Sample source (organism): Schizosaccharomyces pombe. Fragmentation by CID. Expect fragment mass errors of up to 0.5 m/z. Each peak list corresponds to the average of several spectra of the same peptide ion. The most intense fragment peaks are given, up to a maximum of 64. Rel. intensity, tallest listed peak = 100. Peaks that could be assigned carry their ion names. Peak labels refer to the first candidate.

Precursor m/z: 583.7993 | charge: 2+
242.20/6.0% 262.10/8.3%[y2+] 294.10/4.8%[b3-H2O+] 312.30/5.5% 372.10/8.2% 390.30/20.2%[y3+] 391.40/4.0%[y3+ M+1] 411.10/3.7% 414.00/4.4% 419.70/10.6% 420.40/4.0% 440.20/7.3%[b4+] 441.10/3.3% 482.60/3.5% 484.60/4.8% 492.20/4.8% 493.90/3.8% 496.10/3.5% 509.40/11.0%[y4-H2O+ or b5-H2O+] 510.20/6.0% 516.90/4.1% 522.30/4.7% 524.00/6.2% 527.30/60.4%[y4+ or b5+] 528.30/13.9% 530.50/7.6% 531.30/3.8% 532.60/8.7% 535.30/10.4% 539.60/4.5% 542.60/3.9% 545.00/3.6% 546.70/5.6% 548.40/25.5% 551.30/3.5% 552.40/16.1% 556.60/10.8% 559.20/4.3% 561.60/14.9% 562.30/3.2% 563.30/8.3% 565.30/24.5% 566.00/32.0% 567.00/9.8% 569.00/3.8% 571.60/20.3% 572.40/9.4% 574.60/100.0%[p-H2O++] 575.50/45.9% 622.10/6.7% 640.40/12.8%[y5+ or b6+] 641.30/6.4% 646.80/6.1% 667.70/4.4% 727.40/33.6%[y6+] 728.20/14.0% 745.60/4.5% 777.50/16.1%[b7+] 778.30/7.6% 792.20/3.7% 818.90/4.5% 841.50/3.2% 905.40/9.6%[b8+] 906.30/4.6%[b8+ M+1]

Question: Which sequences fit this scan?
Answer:
1. Q(pyro)SLQSLHQSR [99%]